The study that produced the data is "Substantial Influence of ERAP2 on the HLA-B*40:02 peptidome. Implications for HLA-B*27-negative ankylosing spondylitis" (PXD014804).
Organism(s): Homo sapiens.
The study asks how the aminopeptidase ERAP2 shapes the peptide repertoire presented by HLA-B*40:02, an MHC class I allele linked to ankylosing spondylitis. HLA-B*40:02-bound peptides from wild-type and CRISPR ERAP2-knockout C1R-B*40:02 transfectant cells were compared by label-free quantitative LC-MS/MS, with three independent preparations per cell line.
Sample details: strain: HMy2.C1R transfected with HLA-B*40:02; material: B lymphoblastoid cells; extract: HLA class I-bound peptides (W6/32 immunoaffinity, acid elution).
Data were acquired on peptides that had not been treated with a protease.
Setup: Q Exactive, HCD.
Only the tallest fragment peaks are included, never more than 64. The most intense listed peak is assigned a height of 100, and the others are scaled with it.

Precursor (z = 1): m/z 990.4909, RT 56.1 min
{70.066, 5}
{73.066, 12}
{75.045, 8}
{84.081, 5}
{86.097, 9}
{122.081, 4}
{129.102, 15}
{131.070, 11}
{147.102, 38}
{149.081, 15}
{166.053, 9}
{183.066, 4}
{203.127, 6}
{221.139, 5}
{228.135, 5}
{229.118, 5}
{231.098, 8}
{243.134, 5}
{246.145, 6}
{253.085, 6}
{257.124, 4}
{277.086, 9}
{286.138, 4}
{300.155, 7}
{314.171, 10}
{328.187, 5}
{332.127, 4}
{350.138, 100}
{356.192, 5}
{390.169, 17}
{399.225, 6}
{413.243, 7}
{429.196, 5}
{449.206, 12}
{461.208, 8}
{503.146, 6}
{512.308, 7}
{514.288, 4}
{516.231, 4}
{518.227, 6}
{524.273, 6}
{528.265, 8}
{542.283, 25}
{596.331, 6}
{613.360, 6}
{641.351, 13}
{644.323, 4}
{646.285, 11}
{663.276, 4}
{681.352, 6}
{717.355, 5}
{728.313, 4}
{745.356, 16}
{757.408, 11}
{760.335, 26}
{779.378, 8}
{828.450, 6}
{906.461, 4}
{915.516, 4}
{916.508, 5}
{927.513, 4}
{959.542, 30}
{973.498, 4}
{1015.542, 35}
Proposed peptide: M[Oxidation]EIAGQVQV
Assignment confidence: very likely
Formula: C41H71N11O15S | Monoisotopic mass: 989.4852 Da | Precursor mass error: -1.6 ppm | Bond coverage: 6 of 8 | Protein's organism: Homo sapiens | Order taken from the database: M1-E2, Q8-V9
What each peak is:
{70.066, 5} <none>
{73.066, 12} <none>
{75.045, 8} <none>
{84.081, 5} <none>
{86.097, 9} <immonium L/I>
{122.081, 4} <none>
{129.102, 15} <none>
{131.070, 11} <none>
{147.102, 38} <none>
{149.081, 15} <none>
{166.053, 9} <none>
{183.066, 4} <none>
{203.127, 6} <none>
{221.139, 5} <none>
{228.135, 5} <y2-18>
{229.118, 5} <none>
{231.098, 8} <none>
{243.134, 5} <none>
{246.145, 6} <y2>
{253.085, 6} <none>
{257.124, 4} <none>
{277.086, 9} <b2>
{286.138, 4} <none>
{300.155, 7} <none>
{314.171, 10} <none>
{328.187, 5} <none>
{332.127, 4} <none>
{350.138, 100} <none>
{356.192, 5} <none>
{390.169, 17} <b3>
{399.225, 6} <none>
{413.243, 7} <none>
{429.196, 5} <none>
{449.206, 12} <none>
{461.208, 8} <b4>
{503.146, 6} <none>
{512.308, 7} <none>
{514.288, 4} <none>
{516.231, 4} <none>
{518.227, 6} <b5>
{524.273, 6} <none>
{528.265, 8} <none>
{542.283, 25} <none>
{596.331, 6} <none>
{613.360, 6} <none>
{641.351, 13} <none>
{644.323, 4} <none>
{646.285, 11} <b6>
{663.276, 4} <none>
{681.352, 6} <none>
{717.355, 5} <none>
{728.313, 4} <none>
{745.356, 16} <b7>
{757.408, 11} <none>
{760.335, 26} <none>
{779.378, 8} <none>
{828.450, 6} <none>
{906.461, 4} <none>
{915.516, 4} <none>
{916.508, 5} <none>
{927.513, 4} <none>
{959.542, 30} <none>
{973.498, 4} <none>
{1015.542, 35} <none>
Likely also present: LEAVEVPSM[Oxidation] [z=1] - y1 166.053, b2 243.134, y2 253.085, b3 314.171, y3 350.138, b4 413.243, y4 449.206, b5 542.283, b6 641.351